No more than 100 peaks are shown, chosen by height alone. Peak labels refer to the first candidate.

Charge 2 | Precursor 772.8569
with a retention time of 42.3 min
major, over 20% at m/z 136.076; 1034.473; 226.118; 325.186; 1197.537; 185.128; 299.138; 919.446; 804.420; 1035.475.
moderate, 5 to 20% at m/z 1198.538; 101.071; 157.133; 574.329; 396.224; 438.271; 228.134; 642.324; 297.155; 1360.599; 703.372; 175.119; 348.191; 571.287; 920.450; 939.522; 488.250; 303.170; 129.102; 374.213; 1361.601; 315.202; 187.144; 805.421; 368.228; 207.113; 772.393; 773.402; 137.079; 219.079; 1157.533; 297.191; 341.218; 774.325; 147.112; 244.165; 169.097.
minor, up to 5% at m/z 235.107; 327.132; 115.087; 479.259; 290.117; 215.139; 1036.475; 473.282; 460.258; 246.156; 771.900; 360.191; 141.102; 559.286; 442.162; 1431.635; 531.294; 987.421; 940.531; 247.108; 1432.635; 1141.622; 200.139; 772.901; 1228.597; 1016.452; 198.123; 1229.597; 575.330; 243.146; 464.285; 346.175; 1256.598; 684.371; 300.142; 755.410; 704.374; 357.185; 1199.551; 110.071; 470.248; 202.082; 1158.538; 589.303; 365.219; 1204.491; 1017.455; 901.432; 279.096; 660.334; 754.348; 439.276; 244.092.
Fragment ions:
136.076 → Imm-Y
1034.473 → y9
1197.537 → y10
185.128 → b2
299.138 → internal YY-CO
919.446 → y8
804.420 → y7
1035.475 → y9 13C
1198.538 → y10 13C
101.071 → Imm-Q
157.133 → a2
574.329 → y5
228.134 → internal VQ
1360.599 → y11
703.372 → y6
175.119 → y1
348.191 → b3
920.450 → y8 13C
374.213 → y3
1361.601 → y11 13C
805.421 → y7 13C
207.113 → internal AY-CO
137.079 → Imm-Y 13C
235.107 → internal AY
327.132 → internal YY
1036.475 → y9 13C2
473.282 → y4
246.156 → y2
442.162 → internal YYD
1431.635 → y12
1432.635 → y12 13C
200.139 → internal VQ-CO
575.330 → y5 13C
300.142 → internal YY-CO 13C
704.374 → y6 13C
357.185 → y3-NH3
1199.551 → y10 13C2
901.432 → y8-H2O
279.096 → internal YD
Top hit: IAYYDDTETVQAR, probability 90%
PTMs: none
Chemical formula: C67H101N17O25
Calculated mass: 1543.7155 Da
Precursor mass error: -10.5 ppm
Backbone bonds with an ion: 12 of 12
Protein: Pre-mRNA-splicing factor syf1 homolog (fand, A1Z9G2)
Location: 466-478
Residues the ladder does not order: none

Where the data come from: The specimen is from Drosophila melanogaster. The proteins had been digested by trypsin. Instrument: Q Exactive, HCD.